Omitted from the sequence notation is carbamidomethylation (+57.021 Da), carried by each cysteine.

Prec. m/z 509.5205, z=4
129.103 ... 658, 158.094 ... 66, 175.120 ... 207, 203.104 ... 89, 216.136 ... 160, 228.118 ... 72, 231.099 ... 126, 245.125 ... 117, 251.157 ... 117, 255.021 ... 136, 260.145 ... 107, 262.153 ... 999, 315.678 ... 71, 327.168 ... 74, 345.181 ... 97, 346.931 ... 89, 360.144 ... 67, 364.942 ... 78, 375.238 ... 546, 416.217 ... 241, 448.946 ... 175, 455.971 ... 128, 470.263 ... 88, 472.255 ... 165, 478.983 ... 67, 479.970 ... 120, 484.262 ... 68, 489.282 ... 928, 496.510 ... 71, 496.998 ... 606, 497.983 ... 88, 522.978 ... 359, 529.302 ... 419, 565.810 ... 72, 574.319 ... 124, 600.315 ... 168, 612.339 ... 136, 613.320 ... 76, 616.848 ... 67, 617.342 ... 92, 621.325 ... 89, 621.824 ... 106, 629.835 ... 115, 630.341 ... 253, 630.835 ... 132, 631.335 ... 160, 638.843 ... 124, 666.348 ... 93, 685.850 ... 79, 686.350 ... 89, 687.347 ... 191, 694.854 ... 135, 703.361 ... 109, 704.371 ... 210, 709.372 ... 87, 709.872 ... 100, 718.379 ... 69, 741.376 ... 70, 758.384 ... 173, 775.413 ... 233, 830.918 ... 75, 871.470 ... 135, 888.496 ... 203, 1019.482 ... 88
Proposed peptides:
- SKEALTEEMKLASQNISR (0.98)
Calculated monoisotopic mass: 2034.0416 Da | Precursor error: +5.6 ppm | Matched intensity: 70% | Bonds covered: 16 of 17 | Protein match: Protein phosphatase 1 regulatory subunit 21 (PPP1R21, Q6ZMI0) | Residues: 709-726 | Taxon: Homo sapiens | Observed mass: 2034.053 Da
Annotated peaks: 175.120 -> y1, 262.153 -> y2, 375.238 -> y3, 489.282 -> y4, 617.342 -> y5, 704.371 -> y6, 775.413 -> y7, 888.496 -> y8, 574.319 -> y10++, 638.843 -> y11++, 703.361 -> y12++, 216.136 -> b2, 345.181 -> b3, 416.217 -> b4, 529.302 -> b5, 630.341 -> b6, 315.678 -> b6++, 1019.482 -> b9, 630.835 -> b11++, 666.348 -> b12++, 709.872 -> b13++, 830.918 -> b15++, 158.094 -> y1-NH3, 245.125 -> y2-NH3, 472.255 -> y4-NH3, 600.315 -> y5-NH3, 687.347 -> y6-NH3, 758.384 -> y7-NH3, 871.470 -> y8-NH3, 565.810 -> y10-NH3++, 629.835 -> y11-H2O++, 694.854 -> y12-NH3++, 327.168 -> b3-H2O, 612.339 -> b6-H2O, 613.320 -> b6-NH3, 741.376 -> b7-H2O, 621.824 -> b11-H2O++, 203.104 -> internal TE-CO, 231.099 -> internal TE, 260.145 -> internal MK, 360.144 -> internal TEE, 631.335 -> b11++ M+1

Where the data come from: This sample is of Homo sapiens origin. Digestion: trypsin. Fragmentation: HCD.